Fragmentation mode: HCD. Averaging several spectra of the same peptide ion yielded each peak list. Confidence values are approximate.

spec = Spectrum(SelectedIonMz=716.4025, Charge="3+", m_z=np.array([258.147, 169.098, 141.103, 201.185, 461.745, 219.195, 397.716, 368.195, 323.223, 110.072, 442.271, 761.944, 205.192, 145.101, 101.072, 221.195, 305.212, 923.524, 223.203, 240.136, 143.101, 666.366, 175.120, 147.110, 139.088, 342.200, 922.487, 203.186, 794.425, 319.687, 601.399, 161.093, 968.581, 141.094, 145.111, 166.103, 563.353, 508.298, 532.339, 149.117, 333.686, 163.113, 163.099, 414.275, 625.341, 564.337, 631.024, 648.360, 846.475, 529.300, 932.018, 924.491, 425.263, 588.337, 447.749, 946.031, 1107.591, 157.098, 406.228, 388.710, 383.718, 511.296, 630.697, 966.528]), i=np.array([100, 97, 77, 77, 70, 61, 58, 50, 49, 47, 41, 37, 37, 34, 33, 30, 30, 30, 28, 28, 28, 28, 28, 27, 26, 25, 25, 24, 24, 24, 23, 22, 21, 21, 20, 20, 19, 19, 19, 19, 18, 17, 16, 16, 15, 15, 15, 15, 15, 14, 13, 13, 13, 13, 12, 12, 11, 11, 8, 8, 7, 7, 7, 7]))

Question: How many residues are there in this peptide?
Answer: A total of 15 residues.

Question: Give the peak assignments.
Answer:
y2 +AA	161.09
y3 +P	258.15
y7	625.34
b1 +(itraq8)-H	442.27
b2 +S	529.30
b3 +H	666.37
b3++	333.69
b4 +Q	794.43
b4++	397.72
b5 +Q	922.49
b5++	461.75
b8++ +PAK(itraq8)	761.94
y3-H2O	240.14
y4-H2O	368.20
b2-H2O	511.30
b3-H2O	648.36
b4-H2O++	388.71
a1	414.28
PAK(itraq8) internal	601.40
imm Q	101.07
imm H	110.07
whole tag	305.21

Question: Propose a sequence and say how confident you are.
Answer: (itraq8)-HSHQQPAK(itraq8)PAAQPAA (99%)

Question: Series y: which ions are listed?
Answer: y2, y3 and y7.

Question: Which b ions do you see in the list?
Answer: b1, b2, b3, b4, b5 and b8.

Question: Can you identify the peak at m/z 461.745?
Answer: The annotation at m/z 461.745 is b5++, which stands for the first 5 residues (HSHQQ), charge 2+.